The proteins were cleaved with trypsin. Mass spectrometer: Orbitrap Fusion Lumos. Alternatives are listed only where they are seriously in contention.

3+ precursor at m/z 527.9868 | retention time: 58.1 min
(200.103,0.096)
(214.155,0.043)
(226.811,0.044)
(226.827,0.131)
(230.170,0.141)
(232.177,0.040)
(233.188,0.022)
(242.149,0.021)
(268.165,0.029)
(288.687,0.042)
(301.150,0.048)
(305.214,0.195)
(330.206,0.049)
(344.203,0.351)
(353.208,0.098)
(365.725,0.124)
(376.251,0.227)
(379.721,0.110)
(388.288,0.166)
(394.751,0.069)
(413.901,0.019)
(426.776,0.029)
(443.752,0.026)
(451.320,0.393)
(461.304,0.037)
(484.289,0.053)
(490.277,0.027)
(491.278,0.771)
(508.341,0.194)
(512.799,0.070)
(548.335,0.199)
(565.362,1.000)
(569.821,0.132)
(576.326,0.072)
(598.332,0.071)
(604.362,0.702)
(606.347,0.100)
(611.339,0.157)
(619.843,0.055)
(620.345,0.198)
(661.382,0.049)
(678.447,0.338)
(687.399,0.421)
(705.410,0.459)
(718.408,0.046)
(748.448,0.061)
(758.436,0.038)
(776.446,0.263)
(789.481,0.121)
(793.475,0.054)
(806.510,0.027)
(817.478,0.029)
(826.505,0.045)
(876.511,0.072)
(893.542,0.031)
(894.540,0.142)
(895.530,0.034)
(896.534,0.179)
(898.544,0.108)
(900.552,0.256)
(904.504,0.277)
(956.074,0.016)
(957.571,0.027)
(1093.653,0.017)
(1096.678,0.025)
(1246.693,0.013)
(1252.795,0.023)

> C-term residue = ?
Lysine, symbol K.

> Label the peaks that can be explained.
451.320 = y1; 565.362 = y2; 678.447 = y3; 806.510 = y4; 376.251 = b1; 491.278 = b2; 604.362 = b3; 705.410 = b4; 776.446 = b5; 904.504 = b6; 548.335 = y2-NH3; 789.481 = y4-NH3; 687.399 = b4-H2O; 758.436 = b5-H2O; 748.448 = a5; 876.511 = a6; 200.103 = int AQ; 214.155 = int QI-CO; 242.149 = int QI; 301.150 = int TAQ; 305.214 = cleaved tag

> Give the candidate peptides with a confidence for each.
[TMTpro]-AN[Deamidated]LTAQINK[TMTpro]
Chance of being right: 0.99

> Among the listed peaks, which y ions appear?
y1, y2, y3 and y4.

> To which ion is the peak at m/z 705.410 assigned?
The peak at m/z 705.410 is assigned to b4, which represents the first 4 residues (ANLT), charge 1+.

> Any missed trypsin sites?
None were missed.

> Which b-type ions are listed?
b1, b2, b3, b4, b5 and b6.